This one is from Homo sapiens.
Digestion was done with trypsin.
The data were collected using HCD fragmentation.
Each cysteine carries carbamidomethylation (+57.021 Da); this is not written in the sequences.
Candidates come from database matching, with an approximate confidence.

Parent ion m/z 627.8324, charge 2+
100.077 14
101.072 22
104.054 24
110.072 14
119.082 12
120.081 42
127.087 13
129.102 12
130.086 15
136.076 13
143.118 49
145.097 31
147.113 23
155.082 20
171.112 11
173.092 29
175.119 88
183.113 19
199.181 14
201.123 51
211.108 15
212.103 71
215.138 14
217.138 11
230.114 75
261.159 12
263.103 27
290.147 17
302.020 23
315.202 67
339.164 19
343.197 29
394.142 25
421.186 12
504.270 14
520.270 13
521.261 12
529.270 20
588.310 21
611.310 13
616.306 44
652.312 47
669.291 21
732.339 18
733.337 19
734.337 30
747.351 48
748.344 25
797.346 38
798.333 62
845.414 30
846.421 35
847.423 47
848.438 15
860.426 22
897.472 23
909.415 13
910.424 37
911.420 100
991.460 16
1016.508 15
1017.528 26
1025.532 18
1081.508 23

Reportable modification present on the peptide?
Yes, it bears oxidation on M7.

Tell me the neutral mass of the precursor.
First m/z − 1.00728, then × 2: 1253.650 Da.

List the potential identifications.
TQIFLPM(ox)NFK
How sure: 99%

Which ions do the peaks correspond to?
230.11: b2
212.10: b2-H2O
315.20: a3
652.31: y5
120.08: imm. F
343.20: b3
104.05: imm. M
147.11: y1
101.07: imm. Q
588.31: y5-CH4SO
130.09: y1-NH3
129.10: y1-H2O

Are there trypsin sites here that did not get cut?
No, none.

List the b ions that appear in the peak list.
b2 and b3.

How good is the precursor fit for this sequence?
Calculated m/z 627.8312 implies an error of +1.9 ppm.